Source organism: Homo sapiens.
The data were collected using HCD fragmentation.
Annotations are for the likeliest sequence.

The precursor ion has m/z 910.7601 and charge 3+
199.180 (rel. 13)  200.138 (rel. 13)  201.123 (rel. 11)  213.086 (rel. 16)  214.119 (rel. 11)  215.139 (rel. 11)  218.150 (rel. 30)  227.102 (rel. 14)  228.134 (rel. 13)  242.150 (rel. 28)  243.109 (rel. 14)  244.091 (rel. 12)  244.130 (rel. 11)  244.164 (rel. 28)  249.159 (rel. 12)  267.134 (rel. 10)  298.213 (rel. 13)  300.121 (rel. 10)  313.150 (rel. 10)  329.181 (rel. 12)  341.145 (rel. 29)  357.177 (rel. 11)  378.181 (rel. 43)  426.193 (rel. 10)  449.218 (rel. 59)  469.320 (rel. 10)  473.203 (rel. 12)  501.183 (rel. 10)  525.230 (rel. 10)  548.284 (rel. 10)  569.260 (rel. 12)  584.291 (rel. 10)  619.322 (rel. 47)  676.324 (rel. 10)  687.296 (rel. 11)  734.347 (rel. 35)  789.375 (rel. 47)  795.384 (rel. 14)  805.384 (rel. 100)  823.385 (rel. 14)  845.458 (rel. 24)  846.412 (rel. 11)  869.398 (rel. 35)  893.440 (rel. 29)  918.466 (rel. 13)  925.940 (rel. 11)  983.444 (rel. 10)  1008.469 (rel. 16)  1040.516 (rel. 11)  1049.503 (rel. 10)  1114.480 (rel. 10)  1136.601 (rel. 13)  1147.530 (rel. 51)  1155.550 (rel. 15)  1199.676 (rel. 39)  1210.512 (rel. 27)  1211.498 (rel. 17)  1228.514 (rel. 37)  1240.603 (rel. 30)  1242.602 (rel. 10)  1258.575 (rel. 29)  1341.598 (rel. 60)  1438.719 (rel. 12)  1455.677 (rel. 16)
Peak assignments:
ion	m/z
y2	218.150
y3	378.181
y4	449.218
y5	548.284
y6	619.322
y7	734.347
y8	805.384
y9	918.466
y11	1147.530
b3	228.134
b8	823.385
b12	1228.514
b13	1341.598
y2-NH3	201.123
y12-NH3	1258.575
b12-H2O	1210.512
b12-NH3	1211.498
a3	200.138
internal VN	214.119
internal LQ	242.150
internal QD	244.091
internal ALL	298.213
internal LQD	357.177
Peptide: GAVNAC(+57.02)HLSC(+57.02)SALLQDNIADAVAC(+57.02)AK selected as M+1 (65%); GAVNAC(+57.02)HLSC(+57.02)SALLQ(+0.98)DNIADAVAC(+57.02)AK (20%)
A deamidated peptide is hard to tell from a heavier isotope of the unmodified one.
Protein: Lysozyme C (LYZ, P61626) | Residues: 90-115 | Protein's organism: Homo sapiens